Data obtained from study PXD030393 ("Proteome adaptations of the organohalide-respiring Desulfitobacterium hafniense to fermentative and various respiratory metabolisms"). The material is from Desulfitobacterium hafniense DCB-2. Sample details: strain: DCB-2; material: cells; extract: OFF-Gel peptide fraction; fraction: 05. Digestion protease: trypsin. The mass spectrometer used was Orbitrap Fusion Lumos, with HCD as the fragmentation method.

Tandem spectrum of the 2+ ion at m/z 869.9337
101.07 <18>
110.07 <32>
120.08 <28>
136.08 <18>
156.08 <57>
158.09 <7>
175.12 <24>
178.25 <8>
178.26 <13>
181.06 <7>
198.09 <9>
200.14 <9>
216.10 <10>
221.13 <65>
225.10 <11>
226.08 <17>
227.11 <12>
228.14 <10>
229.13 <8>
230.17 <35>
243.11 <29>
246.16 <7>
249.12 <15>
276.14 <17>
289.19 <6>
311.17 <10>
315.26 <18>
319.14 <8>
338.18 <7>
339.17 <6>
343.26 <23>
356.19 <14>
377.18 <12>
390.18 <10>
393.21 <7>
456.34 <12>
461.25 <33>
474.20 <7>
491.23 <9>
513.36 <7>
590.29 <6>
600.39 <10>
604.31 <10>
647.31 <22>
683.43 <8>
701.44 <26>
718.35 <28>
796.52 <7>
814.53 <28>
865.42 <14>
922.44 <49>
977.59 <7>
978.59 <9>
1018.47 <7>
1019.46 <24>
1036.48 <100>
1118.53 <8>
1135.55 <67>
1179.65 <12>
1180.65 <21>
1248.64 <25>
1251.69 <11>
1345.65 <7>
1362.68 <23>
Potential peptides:
- TFQNLVNGFAGESQAR (0.99)
Formula: C75H115N23O25
Monoisotopic mass: 1737.8434 Da
Matched intensity: 63%
Organism: Desulfitobacterium hafniense
Precursor neutral mass: 1737.853 Da
Matched peaks: 101.07 immonium Q; 120.08 immonium F; 158.09 y1-NH3; 175.12 y1; 198.09 int SQ-H2O; 200.14 int NL-CO; 216.10 int SQ; 221.13 a2; 228.14 int NL; 229.13 y2-NH3; 243.11 int QN; 246.16 y2; 249.12 b2; 276.14 int FQ; 319.14 int NGF; 356.19 int QNL; 377.18 b3; 390.18 int FQN; 461.25 y4; 474.20 b4-NH3; 491.23 b4; 590.29 y5; 604.31 b5; 647.31 y6; 718.35 y7; 865.42 y8; 922.44 y9; 1018.47 y10-H2O; 1019.46 y10-NH3; 1036.48 y10; 1118.53 y11-NH3; 1135.55 y11; 1248.64 y12; 1345.65 y13-NH3; 1362.68 y13